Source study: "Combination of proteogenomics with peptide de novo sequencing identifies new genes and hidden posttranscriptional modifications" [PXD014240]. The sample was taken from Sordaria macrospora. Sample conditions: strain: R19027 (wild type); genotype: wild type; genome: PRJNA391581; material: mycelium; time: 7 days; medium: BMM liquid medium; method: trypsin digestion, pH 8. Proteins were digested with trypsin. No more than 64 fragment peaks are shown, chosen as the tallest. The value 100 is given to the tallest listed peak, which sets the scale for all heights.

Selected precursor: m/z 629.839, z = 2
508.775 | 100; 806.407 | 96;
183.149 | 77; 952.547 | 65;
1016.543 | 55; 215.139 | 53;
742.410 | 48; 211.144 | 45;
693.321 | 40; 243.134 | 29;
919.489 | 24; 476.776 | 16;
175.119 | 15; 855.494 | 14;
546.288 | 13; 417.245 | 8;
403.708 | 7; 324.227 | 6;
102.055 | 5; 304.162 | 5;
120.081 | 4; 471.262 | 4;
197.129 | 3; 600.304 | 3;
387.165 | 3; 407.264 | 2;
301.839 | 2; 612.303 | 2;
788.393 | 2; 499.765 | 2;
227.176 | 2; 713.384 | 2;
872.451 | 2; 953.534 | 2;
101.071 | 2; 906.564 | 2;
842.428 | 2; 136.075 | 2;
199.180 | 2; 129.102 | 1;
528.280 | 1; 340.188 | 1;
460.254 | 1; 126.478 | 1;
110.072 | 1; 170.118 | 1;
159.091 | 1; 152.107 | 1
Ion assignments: 508.78: y8^2+, 806.41: y6, 183.15: int. PI-CO, 952.55: y8-CH4SO, 1016.54: y8, 215.14: a2, 742.41: y6-CH4SO, 211.14: int. PI, 693.32: y5, 243.13: b2, 919.49: y7, 476.78: y8-CH4SO^2+, 175.12: y1, 855.49: y7-CH4SO, 546.29: y4, 417.25: y3, 403.71: y6^2+, 324.23: int. PII, 102.06: immonium E, 304.16: y2, 471.26: int. PIIM(ox), 600.30: int. PIIM(ox)E, 788.39: y6-H2O, 499.77: y8-H2O^2+, 227.18: int. II, 713.38: b6, 842.43: b7, 199.18: int. II-CO, 528.28: y4-H2O, 340.19: b3, 460.25: y7^2+
Interpretation: LEPIIM(ox)ELER [very high, 99%]
Molecular formula: C55H95N13O18S; Monoisotopic mass: 1257.6639 Da; Matched intensity: 96%; Cleavages seen: 8 of 9; From protein: fructose-2,6-bisphosphate 2-phosphatase (SMACR_08713, A0A8S8ZIY7); Protein's organism: Sordaria macrospora; Measured neutral mass: 1257.663 Da; Order not fixed by the main ion series: L1-E2